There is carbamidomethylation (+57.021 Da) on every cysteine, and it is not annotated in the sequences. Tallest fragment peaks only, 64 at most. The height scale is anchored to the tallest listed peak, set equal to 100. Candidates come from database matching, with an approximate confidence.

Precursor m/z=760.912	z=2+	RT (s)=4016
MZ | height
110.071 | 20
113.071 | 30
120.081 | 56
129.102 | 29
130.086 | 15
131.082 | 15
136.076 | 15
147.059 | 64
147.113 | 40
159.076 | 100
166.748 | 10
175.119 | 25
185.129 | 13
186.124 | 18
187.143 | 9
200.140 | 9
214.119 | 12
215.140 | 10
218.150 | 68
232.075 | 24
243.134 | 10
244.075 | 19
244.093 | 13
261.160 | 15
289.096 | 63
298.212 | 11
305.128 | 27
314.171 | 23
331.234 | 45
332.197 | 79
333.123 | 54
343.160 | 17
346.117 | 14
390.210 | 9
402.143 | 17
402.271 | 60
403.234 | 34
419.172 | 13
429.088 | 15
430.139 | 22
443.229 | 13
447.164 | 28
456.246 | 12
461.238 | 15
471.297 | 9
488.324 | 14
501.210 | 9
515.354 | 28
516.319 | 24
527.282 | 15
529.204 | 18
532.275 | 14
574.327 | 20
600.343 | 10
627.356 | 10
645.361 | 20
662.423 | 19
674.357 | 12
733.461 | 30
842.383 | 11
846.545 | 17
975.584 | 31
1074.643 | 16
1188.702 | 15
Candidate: (carb)-TGMNVELAFLAIAK - 99%
Chemical formula: C68H113N17O20S
Theoretical neutral mass: 1519.8069 Da
Intensity explained: 52%
Bonds covered: 11 of 13
Taxon: Homo sapiens
Neutral mass: 1519.809 Da
Residues the ladder does not order: T1-M3
Matched peaks: 120.081 = immonium F | 129.102 = y1-H2O | 130.086 = y1-NH3 | 147.113 = y1 | 200.140 = y2-H2O | 218.150 = y2 | 298.212 = int LAI | 305.128 = a3 | 314.171 = int ELA | 331.234 = y3 | 332.197 = int LAF | 333.123 = b3 | 343.160 = int NVE | 402.271 = y4 | 403.234 = int AFLA | 419.172 = a4 | 430.139 = b4-NH3 | 447.164 = b4 | 456.246 = int NVEL | 461.238 = int ELAF | 515.354 = y5 | 529.204 = b5-NH3 | 662.423 = y6 | 733.461 = y7 | 846.545 = y8 | 975.584 = y9 | 1188.702 = y11

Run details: Taxonomy: Homo sapiens. The sample: clinical group: histologically normal; time: adult; material: platelets; extract: SDS-PAGE gel protein fractionation; method: gel fractionation, LTQ Orbitrap Velos; fraction: 14. The proteins were cleaved with trypsin. Fragmentation mode: HCD.